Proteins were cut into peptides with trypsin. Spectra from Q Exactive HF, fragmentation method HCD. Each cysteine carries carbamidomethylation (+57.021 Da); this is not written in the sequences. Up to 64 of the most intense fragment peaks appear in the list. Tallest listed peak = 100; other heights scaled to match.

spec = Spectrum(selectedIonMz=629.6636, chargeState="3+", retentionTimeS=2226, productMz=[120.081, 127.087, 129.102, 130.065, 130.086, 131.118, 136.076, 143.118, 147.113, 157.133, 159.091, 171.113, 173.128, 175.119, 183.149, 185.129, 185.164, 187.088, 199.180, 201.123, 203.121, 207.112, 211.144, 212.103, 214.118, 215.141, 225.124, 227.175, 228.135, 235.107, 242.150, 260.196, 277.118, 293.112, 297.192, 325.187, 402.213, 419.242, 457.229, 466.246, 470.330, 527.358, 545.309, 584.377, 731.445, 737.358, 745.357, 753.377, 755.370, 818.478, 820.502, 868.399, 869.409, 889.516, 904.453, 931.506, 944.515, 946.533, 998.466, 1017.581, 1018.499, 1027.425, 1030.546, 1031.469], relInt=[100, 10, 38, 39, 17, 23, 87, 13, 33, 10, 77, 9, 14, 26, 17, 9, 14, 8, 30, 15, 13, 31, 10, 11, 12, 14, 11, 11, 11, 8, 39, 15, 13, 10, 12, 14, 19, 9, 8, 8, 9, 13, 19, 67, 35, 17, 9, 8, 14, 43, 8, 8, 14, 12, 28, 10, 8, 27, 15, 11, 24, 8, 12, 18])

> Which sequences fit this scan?
LQSHSTTWGASFGGPIIK, probability 99%

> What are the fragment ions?
m/z 120.081: imm. F
m/z 129.102: y1-H2O+
m/z 130.086: y1-NH3+
m/z 147.113: y1+
m/z 159.091: imm. W
m/z 183.149: int(PI-CO)
m/z 199.180: int(II-CO)
m/z 207.112: int(SF-CO)
m/z 211.144: int(PI)
m/z 212.103: int(GGP)
m/z 225.124: b2-NH3+
m/z 227.175: int(II)
m/z 235.107: int(SF)
m/z 242.150: b2+
m/z 260.196: y2+
m/z 325.187: int(GGPI)
m/z 466.246: b4+
m/z 470.330: y4+
m/z 527.358: y5+
m/z 584.377: y6+
m/z 731.445: y7+
m/z 737.358: b7-H2O+
m/z 755.370: b7+
m/z 818.478: y8+
m/z 889.516: y9+
m/z 946.533: y10+
m/z 998.466: b9+

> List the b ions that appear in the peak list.
b2, b4, b7 and b9.